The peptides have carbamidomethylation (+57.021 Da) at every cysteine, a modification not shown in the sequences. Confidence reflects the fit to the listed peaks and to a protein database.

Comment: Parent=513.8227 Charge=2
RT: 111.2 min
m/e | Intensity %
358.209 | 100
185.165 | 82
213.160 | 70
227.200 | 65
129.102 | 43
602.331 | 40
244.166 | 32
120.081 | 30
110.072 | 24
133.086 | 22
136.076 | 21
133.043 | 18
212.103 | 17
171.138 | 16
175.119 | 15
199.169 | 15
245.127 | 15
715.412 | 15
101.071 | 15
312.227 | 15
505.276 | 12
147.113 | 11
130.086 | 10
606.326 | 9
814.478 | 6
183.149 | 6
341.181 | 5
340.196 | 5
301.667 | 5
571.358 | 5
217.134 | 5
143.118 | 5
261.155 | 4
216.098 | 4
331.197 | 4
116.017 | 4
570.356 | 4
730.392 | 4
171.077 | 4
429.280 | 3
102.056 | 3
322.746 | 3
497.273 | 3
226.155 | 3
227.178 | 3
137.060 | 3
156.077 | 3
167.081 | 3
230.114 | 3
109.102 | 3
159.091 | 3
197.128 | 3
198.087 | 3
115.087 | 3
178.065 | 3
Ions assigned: 358.209 y3+, 185.165 a2+, 213.160 b2+, 129.102 y1-H2O+, 602.331 y5+, 120.081 F immonium, 212.103 internal PN, 245.127 internal PF, 715.412 y6+, 312.227 b3+, 505.276 y4+, 147.113 y1+, 130.086 y1-NH3+, 814.478 y7+, 341.181 y3-NH3+, 340.196 y3-H2O+, 301.667 y5++, 217.134 internal PF-CO, 261.155 y2+
Leading candidate: LVVLPFPNK 99%
Modified residues: none
Calculated mass: 1025.6274 Da
Precursor mass error: +3.4 ppm
Intensity explained: 59%
Bond coverage: 7 of 8
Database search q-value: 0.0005
From protein: Fetuin B (FETUB, A0A8C0NZ33)
Residues: 356-364
Precursor neutral mass: 1025.631 Da
Order taken from the database: L1-V2
Probably co-isolated: KSQLICQAAGFSPK (3+, m/z 512.28): 244.166 y2+, 331.197 y3+, 570.356 b5+, 606.326 y6+, 730.392 b6+

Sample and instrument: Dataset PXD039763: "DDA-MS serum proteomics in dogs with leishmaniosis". Taxon: Canis lupus familiaris. Experimental condition: material: serum; extract: SCX elution 100 mM NH4HCO3. For digestion, trypsin was used. The instrument used was Q Exactive.